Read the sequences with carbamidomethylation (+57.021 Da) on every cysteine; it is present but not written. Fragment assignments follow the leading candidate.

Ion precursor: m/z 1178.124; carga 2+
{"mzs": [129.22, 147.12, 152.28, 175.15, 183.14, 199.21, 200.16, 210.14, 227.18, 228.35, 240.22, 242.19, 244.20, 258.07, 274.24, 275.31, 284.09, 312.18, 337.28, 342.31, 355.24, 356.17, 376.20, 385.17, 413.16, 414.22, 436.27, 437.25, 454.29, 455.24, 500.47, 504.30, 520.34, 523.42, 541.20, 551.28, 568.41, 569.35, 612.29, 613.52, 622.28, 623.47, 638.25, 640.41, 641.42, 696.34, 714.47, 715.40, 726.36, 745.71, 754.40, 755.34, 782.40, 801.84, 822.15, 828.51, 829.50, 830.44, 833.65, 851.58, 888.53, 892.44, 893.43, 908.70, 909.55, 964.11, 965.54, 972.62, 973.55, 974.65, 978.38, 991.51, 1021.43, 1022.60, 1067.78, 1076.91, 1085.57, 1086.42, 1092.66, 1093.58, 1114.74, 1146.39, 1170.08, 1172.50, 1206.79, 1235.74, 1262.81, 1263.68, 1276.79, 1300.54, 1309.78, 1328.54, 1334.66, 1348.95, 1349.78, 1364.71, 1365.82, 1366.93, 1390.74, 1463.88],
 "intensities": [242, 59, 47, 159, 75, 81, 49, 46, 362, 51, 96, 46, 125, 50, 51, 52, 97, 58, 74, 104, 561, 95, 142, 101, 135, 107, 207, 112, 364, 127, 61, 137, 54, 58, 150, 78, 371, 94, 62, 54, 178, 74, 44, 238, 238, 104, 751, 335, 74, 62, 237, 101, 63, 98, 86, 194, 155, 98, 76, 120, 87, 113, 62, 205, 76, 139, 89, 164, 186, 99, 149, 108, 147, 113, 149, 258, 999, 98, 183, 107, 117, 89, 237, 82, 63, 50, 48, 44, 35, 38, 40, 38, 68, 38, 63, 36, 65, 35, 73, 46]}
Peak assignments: [(1085.57, "y23^2+"), (714.47, "y8"), (715.40, "y8 13C"), (640.41, "b6"), (754.40, "b7"), (1092.66, "y12"), (622.28, "b6-18"), (541.20, "b5"), (376.20, "y4"), (504.30, "y6"), (413.16, "b4"), (851.58, "y9 or b8"), (1093.58, "y12 13C"), (385.17, "a4"), (755.34, "b7 13C"), (284.09, "b3"), (965.54, "b9"), (726.36, "a7"), (1390.74, "y16"), (1334.66, "b14"), (612.29, "a6"), (147.12, "y1"), (523.42, "b5-18"), (275.31, "y3"), (1235.74, "a13"), (1263.68, "b13"), (1276.79, "y14")]
ID: ADPEKVNPNGGAIALGHPLGATGAK
Assignment confidence: near certain, 99%
Alternative assignments: nothing close
PTMs: none
Matched intensity: 36%
Bonds covered: 15 of 24
Taxon: Mycolicibacterium smegmatis
Measured neutral mass: 2354.233 Da

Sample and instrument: Sample origin: Mycolicibacterium smegmatis. Sample details: material: whole cells; medium: Middlebrook 7H9; time: mid-exponential phase (OD600 0.8); genotype: wild type. Enzyme used for proteolysis: trypsin. The experiment used Orbitrap Fusion as its mass spectrometer. Fragment m/z values are accurate only to about 0.5.